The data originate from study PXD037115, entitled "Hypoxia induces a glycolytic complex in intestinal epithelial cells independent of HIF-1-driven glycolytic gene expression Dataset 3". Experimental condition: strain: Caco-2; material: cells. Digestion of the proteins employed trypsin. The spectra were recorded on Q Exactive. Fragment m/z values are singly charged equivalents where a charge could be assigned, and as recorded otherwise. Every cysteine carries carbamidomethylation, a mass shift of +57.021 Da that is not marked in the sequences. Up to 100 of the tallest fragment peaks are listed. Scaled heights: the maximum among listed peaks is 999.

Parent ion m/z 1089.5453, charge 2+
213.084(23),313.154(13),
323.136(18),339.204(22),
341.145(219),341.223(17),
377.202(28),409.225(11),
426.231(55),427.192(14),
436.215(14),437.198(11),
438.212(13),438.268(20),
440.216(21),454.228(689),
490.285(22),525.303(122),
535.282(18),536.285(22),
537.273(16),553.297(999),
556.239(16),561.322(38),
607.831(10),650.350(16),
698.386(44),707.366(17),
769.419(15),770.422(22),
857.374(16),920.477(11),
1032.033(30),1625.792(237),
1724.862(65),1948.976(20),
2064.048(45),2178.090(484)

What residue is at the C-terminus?
The residue is lysine (K).

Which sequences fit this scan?
1. DPQLVPGGGASEMAVAHALTEK [99%]

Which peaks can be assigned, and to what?
b2 (213.084); a3 (313.154); b3-H2O (323.136); internal PQL (339.204); b3 (341.145); y3 (377.202); a4 (426.231); internal PGGGAS (427.192); b4-H2O (436.215); b4-NH3 (437.198); internal PQLV (438.268); b4 (454.228); y4 (490.285); a5 (525.303); b5-H2O (535.282); b5 (553.297); y5 (561.322); b6 (650.350); y6 (698.386); b7 (707.366); y7 (769.419); y21++ (1032.033); y17 (1625.792); y18 (1724.862); y20-NH3 (1948.976); p (2178.090)

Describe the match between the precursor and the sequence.
With a calculated m/z of 1089.5466, the error comes to -1.2 ppm.

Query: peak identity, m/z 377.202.
That peak, m/z 377.202, is y3: the last 3 residues (TEK), charge 1+.

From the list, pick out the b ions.
b2, b3, b4, b5, b6 and b7.